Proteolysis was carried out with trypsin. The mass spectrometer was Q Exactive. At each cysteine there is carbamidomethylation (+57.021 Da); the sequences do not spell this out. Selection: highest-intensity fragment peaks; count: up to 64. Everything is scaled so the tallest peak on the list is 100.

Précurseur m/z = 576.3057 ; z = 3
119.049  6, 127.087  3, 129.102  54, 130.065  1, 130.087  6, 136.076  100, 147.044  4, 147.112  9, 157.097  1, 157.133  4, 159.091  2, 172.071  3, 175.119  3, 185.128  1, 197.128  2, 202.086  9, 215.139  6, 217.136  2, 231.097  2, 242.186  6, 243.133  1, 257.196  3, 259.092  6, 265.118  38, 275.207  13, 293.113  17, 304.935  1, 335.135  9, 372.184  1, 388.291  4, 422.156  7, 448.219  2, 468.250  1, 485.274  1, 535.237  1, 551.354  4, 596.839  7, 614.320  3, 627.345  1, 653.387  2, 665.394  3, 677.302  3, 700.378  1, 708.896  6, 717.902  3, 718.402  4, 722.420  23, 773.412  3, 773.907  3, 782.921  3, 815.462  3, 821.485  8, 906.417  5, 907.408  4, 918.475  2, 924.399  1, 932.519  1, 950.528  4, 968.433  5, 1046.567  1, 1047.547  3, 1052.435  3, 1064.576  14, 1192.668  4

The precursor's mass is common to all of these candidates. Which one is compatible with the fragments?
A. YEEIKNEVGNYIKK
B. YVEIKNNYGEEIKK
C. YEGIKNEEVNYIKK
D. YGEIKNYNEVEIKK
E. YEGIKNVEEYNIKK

YEEIKNEVGNYIKK, labeled A. The b and y ions that match come to 16 for A, 3 for B, 7 for C, 3 for D and 6 for E.

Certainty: secure
Fragment assignments:
  129.102 y1-H2O
  130.087 y1-NH3
  136.076 imm Y
  147.112 y1
  157.097 VG internal
  172.071 GN internal
  215.139 EI-CO internal
  231.097 EE-CO internal
  242.186 IK internal
  243.133 EI internal
  257.196 y2-H2O
  259.092 EE internal
  265.118 a2
  275.207 y2
  293.113 b2
  335.135 GNY internal
  372.184 KNE internal
  388.291 y3
  422.156 b3
  448.219 GNYI internal
  485.274 EIKN internal
  535.237 b4
  551.354 y4
  596.839 y10++
  665.394 y5
  708.896 y12-H2O++
  717.902 y12++
  718.402 y12++ iso1
  722.420 y6
  773.412 y13-H2O++
  773.907 y13-NH3++
  821.485 y7
  906.417 b7
  932.519 y8-H2O
  950.528 y8
  1046.567 y9-H2O
  1047.547 y9-NH3
  1064.576 y9
  1192.668 y10